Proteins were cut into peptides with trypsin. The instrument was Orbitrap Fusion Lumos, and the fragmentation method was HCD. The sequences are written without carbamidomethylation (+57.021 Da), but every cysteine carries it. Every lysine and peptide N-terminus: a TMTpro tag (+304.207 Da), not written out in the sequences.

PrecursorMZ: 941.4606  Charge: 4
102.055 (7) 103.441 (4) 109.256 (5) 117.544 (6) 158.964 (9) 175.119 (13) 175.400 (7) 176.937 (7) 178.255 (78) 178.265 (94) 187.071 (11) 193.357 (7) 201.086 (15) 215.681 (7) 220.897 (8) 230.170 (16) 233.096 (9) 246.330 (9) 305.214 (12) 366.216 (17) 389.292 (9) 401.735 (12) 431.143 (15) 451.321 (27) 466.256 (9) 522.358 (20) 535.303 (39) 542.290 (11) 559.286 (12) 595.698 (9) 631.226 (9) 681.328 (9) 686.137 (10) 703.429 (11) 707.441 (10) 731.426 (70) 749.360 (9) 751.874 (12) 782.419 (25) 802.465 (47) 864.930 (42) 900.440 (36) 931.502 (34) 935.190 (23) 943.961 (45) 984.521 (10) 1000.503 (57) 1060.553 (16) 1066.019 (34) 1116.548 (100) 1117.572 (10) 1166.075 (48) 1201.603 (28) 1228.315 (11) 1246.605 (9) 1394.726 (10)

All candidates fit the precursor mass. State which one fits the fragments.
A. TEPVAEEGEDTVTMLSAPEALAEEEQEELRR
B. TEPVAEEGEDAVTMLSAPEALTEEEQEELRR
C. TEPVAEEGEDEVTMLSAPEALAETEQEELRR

Which one? B, TEPVAEEGEDAVTMLSAPEALTEEEQEELRR. The number of matched b and y ions is 9 for A, 17 for B and 9 for C.

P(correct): 99%
Matched peaks: 102.055 immonium E, 175.119 y1, 187.071 int EG, 201.086 int AE, 233.096 int TM, 305.214 tag ion, 431.143 int EGED, 535.303 b2, 703.429 a4, 731.426 b4, 751.874 y12²⁺, 802.465 b5, 864.930 y14²⁺, 900.440 y15²⁺, 931.502 b6, 943.961 y16²⁺, 1000.503 y17²⁺, 1060.553 b7, 1066.019 y18²⁺, 1116.548 y19²⁺, 1117.572 b8, 1166.075 y20²⁺, 1201.603 y21²⁺, 1246.605 b9